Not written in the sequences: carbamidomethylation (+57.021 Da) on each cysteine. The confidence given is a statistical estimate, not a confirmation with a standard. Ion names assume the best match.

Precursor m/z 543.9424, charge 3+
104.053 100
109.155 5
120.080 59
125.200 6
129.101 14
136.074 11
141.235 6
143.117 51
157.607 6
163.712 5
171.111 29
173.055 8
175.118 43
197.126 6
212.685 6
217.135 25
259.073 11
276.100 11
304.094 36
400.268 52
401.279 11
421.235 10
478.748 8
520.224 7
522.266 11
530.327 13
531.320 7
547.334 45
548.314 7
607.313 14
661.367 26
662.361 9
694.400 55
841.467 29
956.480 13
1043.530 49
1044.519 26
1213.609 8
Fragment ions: 175.12 -> y1 +R, 400.27 -> y3 +PK, 547.33 -> y4 +F, 694.40 -> y5 +F, 841.47 -> y6 +F, 421.24 -> y6^2, 956.48 -> y7 +D, 478.75 -> y7^2, 1043.53 -> y8 +S, 522.27 -> y8^2, 1213.61 -> y10 +GL, 607.31 -> y10^2, 173.06 -> b2 +N[+0.9840]G, 304.09 -> b3 +M, 276.10 -> a3, 143.12 -> internal IG-CO, 171.11 -> internal IG, 104.05 -> imm M, 120.08 -> imm F
Proposed peptide: N[+0.9840]GMIGLSDFFFPKR
Match confidence: 0.99
PTMs: deamidation on N1 | Molecular formula: C76H112N18O20S | Calculated monoisotopic mass: 1628.8021 Da | Precursor mass error: +2.0 ppm | Bond coverage: 10 of 13 | Protein match: Ropporin-1-like protein (ROPN1L, Q96C74) | Observed mass: 1628.805 Da | Order taken from the database: N1-G2, G5-L6, P12-K13

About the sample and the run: organism=Homo sapiens. Sample details: material: ejaculated spermatozoa. Proteins were subjected to digestion with trypsin. Spectra were acquired by HCD fragmentation.